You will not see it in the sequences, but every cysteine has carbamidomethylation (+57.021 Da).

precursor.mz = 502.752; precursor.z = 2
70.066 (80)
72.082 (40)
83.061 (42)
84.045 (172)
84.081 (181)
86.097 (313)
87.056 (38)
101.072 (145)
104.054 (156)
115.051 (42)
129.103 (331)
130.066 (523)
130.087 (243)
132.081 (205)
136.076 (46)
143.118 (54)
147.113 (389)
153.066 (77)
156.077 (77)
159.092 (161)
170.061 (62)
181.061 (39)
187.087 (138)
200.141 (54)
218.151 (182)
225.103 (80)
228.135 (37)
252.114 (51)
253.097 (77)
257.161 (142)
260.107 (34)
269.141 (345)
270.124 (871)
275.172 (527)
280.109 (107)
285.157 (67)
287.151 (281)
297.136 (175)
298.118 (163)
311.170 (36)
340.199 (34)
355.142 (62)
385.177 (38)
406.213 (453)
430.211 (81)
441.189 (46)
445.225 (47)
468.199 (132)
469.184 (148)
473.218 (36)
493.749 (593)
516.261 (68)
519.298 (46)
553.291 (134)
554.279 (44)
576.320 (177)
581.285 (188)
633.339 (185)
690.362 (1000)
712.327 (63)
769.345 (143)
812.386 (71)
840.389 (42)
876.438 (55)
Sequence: QWGGGIMGAK
Confidence: 99%
Modifications: none | Formula: C44H69N13O12S | Theoretical neutral mass: 1003.4909 Da | Matched intensity: 68% | Backbone bonds with an ion: 9 of 9 | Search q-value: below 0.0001 | Neutral mass: 1003.489 Da
Marked peaks: Imm-Q-NH3 (84.045), Imm-K-NH3 (84.081), Imm-L/I (86.097), int GG-CO (87.056), a1 (101.072), Imm-M (104.054), int GG (115.051), y1-H2O (129.103), y1-NH3 (130.087), y1 (147.113), Imm-W (159.092), y2-H2O (200.141), y2 (218.151), int GGI (228.135), y3-H2O (257.161), int MGA (260.107), y3 (275.172), int GGGI (285.157), a2 (287.151), b2-H2O (297.136), b2-NH3 (298.118), b3-NH3 (355.142), y4 (406.213), y9-NH3 2+ (430.211), b5-H2O (468.199), b5-NH3 (469.184), precursor-H2O 2+ (493.749), y5 (519.298), y6 (576.320), b6-H2O (581.285), y7 (633.339), y8 (690.362), b7-H2O (712.327), b8-H2O (769.345), b9-H2O (840.389), y9 (876.438)

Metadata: Sample source (organism): Fusarium graminearum. Recorded for this sample: extract: stress granule-enriched fraction. The digestion used trypsin. The mass spectrometer was Q Exactive.